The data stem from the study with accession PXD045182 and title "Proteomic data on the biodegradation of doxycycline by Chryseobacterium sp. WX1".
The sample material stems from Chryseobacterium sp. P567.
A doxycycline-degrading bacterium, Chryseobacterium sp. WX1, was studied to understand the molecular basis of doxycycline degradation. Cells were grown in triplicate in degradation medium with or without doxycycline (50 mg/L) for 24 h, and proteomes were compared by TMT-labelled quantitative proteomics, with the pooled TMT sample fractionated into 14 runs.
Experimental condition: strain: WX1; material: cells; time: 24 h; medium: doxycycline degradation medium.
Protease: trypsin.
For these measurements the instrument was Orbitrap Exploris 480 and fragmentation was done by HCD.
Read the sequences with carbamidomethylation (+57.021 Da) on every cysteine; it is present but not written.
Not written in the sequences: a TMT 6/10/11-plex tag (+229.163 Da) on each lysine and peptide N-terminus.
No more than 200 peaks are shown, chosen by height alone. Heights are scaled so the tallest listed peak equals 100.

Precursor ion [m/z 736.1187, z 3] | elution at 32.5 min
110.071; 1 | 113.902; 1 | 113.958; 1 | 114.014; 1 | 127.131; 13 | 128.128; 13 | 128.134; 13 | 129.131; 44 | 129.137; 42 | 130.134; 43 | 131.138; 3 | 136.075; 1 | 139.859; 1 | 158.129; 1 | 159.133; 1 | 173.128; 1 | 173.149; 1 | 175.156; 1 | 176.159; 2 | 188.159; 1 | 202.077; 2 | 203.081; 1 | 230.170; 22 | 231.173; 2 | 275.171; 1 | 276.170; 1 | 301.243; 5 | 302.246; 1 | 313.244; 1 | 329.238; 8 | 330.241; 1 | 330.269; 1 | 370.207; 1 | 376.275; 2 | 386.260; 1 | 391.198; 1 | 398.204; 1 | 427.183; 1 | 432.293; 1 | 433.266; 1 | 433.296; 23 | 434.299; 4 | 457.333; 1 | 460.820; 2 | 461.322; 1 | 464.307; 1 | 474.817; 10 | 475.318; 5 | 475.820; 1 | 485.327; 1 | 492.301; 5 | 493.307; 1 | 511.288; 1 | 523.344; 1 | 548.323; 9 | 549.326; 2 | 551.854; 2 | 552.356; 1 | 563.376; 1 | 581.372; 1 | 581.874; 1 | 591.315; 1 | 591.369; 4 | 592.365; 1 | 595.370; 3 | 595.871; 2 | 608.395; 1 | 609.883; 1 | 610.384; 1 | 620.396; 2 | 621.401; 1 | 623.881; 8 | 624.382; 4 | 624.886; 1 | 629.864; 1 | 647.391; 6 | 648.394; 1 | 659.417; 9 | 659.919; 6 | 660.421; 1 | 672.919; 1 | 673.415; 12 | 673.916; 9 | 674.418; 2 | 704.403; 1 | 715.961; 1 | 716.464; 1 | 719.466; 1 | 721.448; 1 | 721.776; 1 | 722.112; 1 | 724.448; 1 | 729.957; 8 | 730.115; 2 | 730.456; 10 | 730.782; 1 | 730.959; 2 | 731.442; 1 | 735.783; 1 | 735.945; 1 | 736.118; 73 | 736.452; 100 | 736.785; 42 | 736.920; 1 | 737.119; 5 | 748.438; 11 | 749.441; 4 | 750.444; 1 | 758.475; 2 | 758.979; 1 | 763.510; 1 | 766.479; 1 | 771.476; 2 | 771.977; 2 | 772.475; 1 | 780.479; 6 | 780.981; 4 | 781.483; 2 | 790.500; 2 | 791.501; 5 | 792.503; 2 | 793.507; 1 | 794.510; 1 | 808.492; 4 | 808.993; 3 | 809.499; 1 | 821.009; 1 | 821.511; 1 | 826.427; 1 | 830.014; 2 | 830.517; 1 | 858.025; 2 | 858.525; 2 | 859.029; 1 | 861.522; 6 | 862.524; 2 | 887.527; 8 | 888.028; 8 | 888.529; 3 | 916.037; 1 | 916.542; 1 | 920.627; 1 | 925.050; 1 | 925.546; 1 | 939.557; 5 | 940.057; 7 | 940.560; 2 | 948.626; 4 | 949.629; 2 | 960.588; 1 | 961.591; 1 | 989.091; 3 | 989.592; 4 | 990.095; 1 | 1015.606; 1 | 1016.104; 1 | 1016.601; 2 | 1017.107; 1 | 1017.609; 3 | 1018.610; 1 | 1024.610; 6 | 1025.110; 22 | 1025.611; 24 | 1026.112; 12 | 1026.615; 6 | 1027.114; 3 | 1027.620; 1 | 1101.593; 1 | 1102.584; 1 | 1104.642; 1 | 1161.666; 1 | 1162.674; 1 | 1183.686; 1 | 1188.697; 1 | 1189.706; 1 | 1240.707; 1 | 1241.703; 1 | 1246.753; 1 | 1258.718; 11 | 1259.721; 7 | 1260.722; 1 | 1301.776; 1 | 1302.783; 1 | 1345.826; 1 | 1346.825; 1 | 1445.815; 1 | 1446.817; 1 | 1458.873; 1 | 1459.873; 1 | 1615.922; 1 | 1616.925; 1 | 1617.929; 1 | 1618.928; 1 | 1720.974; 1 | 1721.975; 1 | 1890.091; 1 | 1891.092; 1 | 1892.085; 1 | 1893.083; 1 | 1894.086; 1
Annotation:
376.275 → y1 +K
433.296 → y2 +G
548.323 → y3 +N(+0.98)
647.391 → y4 +V
748.438 → y5 +T
861.522 → y6 +I
960.588 → y7 +V
1017.609 → y8 +G
1104.642 → y9 +S
1161.666 → y10 +G
1258.718 → y11 +P
629.864 → y11^2+
808.492 → y12^2+ +K
858.025 → y13^2+ +V
939.557 → y14^2+ +Y
329.238 → b1 +V
492.301 → b2 +Y
591.369 → b3 +V
948.626 → b4 +K
474.817 → b4^2+
523.344 → b5^2+ +P
551.854 → b6^2+ +G
595.370 → b7^2+ +S
1246.753 → b8 +G
623.881 → b8^2+
1345.826 → b9 +V
673.415 → b9^2+
729.957 → b10^2+ +I
780.479 → b11^2+ +T
830.014 → b12^2+ +V
887.527 → b13^2+ +N(+0.98)
916.037 → b14^2+ +G
1240.707 → y11-H2O
721.448 → b10-NH3^2+
771.476 → b11-H2O^2+
821.009 → b12-H2O^2+
301.243 → a1
464.307 → a2
563.376 → a3
920.627 → a4
730.115 → p-H2O^3+
736.118 → p^3+
398.204 → int. PGSGV
457.333 → int. VK
511.288 → int. PGSGVI
620.396 → int. YVK
136.075 → Y immonium
230.170 → whole tag
127.131 → tag reporter
128.128 → tag reporter
128.134 → tag reporter
129.131 → tag reporter
129.137 → tag reporter
130.134 → tag reporter
131.138 → tag reporter
231.173 → whole tag isotope
302.246 → a1 isotope
330.241 → b1 isotope
434.299 → y2 isotope
475.318 → b4^2+ isotope
475.820 → b4^2+ 2nd isotope
493.307 → b2 isotope
549.326 → y3 isotope
552.356 → b6^2+ isotope
595.871 → b7^2+ isotope
621.401 → int. YVK isotope
624.382 → b8^2+ isotope
624.886 → b8^2+ 2nd isotope
648.394 → y4 isotope
673.916 → b9^2+ isotope
674.418 → b9^2+ 2nd isotope
730.456 → b10^2+ isotope
730.959 → b10^2+ 2nd isotope
736.452 → p^3+ isotope
736.785 → p^3+ 2nd isotope
737.119 → p^3+ 3rd isotope
749.441 → y5 isotope
750.444 → y5 2nd isotope
771.977 → b11-H2O^2+ isotope
772.475 → b11-H2O^2+ 2nd isotope
780.981 → b11^2+ isotope
781.483 → b11^2+ 2nd isotope
808.993 → y12^2+ isotope
809.499 → y12^2+ 2nd isotope
821.511 → b12-H2O^2+ isotope
830.517 → b12^2+ isotope
858.525 → y13^2+ isotope
859.029 → y13^2+ 2nd isotope
862.524 → y6 isotope
888.028 → b13^2+ isotope
888.529 → b13^2+ 2nd isotope
916.542 → b14^2+ isotope
940.057 → y14^2+ isotope
940.560 → y14^2+ 2nd isotope
949.629 → b4 isotope
961.591 → y7 isotope
1018.610 → y8 isotope
1162.674 → y10 isotope
1241.703 → y11-H2O isotope
1259.721 → y11 isotope
1260.722 → y11 2nd isotope
1346.825 → b9 isotope
Candidate peptides:
* VYVKPGSGVITVN(+0.98)GK | 99%
Error: +0.1 ppm
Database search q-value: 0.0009
Source protein: Small ribosomal subunit protein uS9 (rpsI, A0A411DHU6)
Location: 17-31
Neutral mass: 2205.334 Da